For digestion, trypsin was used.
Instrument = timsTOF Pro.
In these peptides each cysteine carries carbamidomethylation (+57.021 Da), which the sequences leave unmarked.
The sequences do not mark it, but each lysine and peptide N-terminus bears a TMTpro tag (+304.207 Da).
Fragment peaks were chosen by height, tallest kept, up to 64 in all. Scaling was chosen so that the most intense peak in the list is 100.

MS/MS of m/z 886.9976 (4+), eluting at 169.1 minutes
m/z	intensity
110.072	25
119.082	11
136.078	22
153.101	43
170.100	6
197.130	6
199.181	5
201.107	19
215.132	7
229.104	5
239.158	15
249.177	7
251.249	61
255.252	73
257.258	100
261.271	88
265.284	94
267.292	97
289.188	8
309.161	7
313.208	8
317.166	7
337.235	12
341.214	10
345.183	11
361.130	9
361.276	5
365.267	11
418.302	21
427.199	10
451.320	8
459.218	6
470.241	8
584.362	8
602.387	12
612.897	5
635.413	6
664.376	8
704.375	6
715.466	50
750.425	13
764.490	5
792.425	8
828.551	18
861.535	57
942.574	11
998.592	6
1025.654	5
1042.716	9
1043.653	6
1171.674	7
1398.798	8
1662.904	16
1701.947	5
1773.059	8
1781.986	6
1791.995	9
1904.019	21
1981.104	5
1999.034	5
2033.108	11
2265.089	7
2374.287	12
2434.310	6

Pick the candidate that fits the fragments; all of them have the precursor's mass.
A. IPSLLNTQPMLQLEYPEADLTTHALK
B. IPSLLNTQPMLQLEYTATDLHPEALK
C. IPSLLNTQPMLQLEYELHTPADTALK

Answer: B

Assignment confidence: very high
Fragment matches: 861.535 -> y5, 715.466 -> b4, 110.072 -> imm(H), 136.078 -> imm(Y), 418.302 -> b1, 828.551 -> b5, 1662.904 -> y12, 750.425 -> y11^2+, 602.387 -> b3, 2374.287 -> y18, 2033.108 -> y15, 1398.798 -> y10, 584.362 -> b3-H2O, 451.320 -> y1, 664.376 -> y9^2+, 998.592 -> y6, 2434.310 -> b19, 1043.653 -> b7, 764.490 -> y4